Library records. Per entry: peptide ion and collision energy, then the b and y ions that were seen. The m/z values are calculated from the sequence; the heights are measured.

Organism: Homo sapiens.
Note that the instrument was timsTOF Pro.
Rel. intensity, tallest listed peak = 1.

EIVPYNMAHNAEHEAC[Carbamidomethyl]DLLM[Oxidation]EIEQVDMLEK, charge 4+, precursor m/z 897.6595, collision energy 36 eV
243.134 ... 0.68 b2
276.155 ... 0.68 y2
342.202 ... 0.54 b3
389.239 ... 0.30 y3
496.242 ... 0.62 y8++
520.280 ... 0.34 y4
552.784 ... 0.67 y9++
585.274 ... 0.48 b10++
617.305 ... 1.00 y10++
620.793 ... 0.73 b11++
635.307 ... 0.45 y5
690.823 ... 0.52 y11++
716.361 ... 0.43 b6
734.375 ... 0.43 y6
803.907 ... 0.36 y13++
847.402 ... 0.33 b7
861.420 ... 0.54 y14++
862.434 ... 0.31 y7
933.898 ... 0.42 b16++
991.412 ... 0.33 b17++
991.477 ... 0.51 y8
1047.954 ... 0.90 b18++
1104.496 ... 0.16 b19++
1104.561 ... 0.24 y9
1169.541 ... 0.82 b10
1178.014 ... 0.70 b20++
1233.603 ... 0.20 y10
1242.535 ... 0.52 b21++

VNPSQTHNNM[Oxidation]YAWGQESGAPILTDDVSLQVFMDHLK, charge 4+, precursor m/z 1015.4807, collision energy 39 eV
512.283 ... 0.59 y4
565.805 ... 0.65 y9++
643.323 ... 0.30 y5
651.780 ... 0.50 b11++
687.299 ... 0.47 b12++
780.338 ... 0.82 b13++
790.392 ... 0.16 y6
808.849 ... 1.00 b14++
872.878 ... 0.50 b15++
889.460 ... 0.05 y7
937.400 ... 0.67 b16++
980.916 ... 0.73 b17++
986.016 ... 0.58 y17++
1017.519 ... 0.85 y8
1044.945 ... 0.48 b19++
1050.046 ... 0.38 y19++
1093.562 ... 0.48 y20++
1158.083 ... 0.26 y21++
1217.635 ... 0.14 y10
1250.623 ... 0.40 y23++
1343.663 ... 0.61 y24++

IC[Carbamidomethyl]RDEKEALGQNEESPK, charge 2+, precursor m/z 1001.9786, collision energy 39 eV
430.223 ... 0.16 b3
589.283 ... 0.13 y5
703.326 ... 0.19 y6
831.384 ... 0.17 y7
1001.490 ... 0.14 y9
1002.467 ... 1.00 b8

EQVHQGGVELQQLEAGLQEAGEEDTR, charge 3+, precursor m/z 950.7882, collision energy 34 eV
391.194 ... 0.54 y3
517.723 ... 0.45 y9++
520.236 ... 0.36 y4
602.776 ... 0.35 y11++
603.299 ... 1.00 b11++
622.294 ... 0.30 b5
638.294 ... 0.75 y12++
649.279 ... 0.25 y5
667.328 ... 0.68 b12++
702.815 ... 0.32 y13++
706.300 ... 0.82 y6
723.870 ... 0.41 b13++
759.358 ... 0.54 y14++
777.337 ... 0.40 y7
788.392 ... 0.47 b14++
823.910 ... 0.44 b15++
852.421 ... 0.82 b16++
906.380 ... 0.31 y8
908.963 ... 0.44 b17++
964.448 ... 0.30 b9
972.992 ... 0.62 b18++
1034.438 ... 0.17 y9
1077.532 ... 0.47 b10
1147.523 ... 0.30 y10
1204.544 ... 0.40 y11
1275.581 ... 0.13 y12
1288.099 ... 0.66 b24++
1404.624 ... 0.14 y13

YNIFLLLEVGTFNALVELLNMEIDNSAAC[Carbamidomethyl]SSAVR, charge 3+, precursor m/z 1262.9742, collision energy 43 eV
432.257 ... 0.59 y4
519.289 ... 0.62 y5
679.319 ... 0.74 y6
750.356 ... 0.47 y7
764.434 ... 0.44 b6
925.940 ... 0.47 y17++
1105.629 ... 0.34 b9
1379.622 ... 1.00 y13

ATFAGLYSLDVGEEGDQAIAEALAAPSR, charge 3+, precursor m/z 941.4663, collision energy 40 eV
262.151 ... 0.18 y2
359.204 ... 0.75 y3
391.198 ... 0.19 b4
430.241 ... 1.00 y4
443.243 ... 0.33 y9++
448.219 ... 0.41 b5
499.785 ... 0.33 y10++
501.278 ... 0.27 y5
535.304 ... 0.17 y11++
561.303 ... 0.33 b6
599.333 ... 0.18 y12++
614.362 ... 0.40 y6
685.399 ... 0.30 y7
724.366 ... 0.45 b7
749.878 ... 0.03 y15++
811.398 ... 0.16 b8
814.400 ... 0.28 y16++
814.442 ... 0.70 y8
842.910 ... 0.19 y17++
885.479 ... 0.49 y9
892.445 ... 0.18 y18++
924.483 ... 0.14 b9
998.563 ... 0.41 y10
1006.500 ... 0.26 y20++
1039.510 ... 0.43 b10
1069.600 ... 0.12 y11
1138.578 ... 0.12 b11
1197.659 ... 0.11 y12
1312.686 ... 0.14 y13
1324.640 ... 0.10 b13
1325.653 ... 0.26 y26++
1369.707 ... 0.12 y14
1498.750 ... 0.13 y15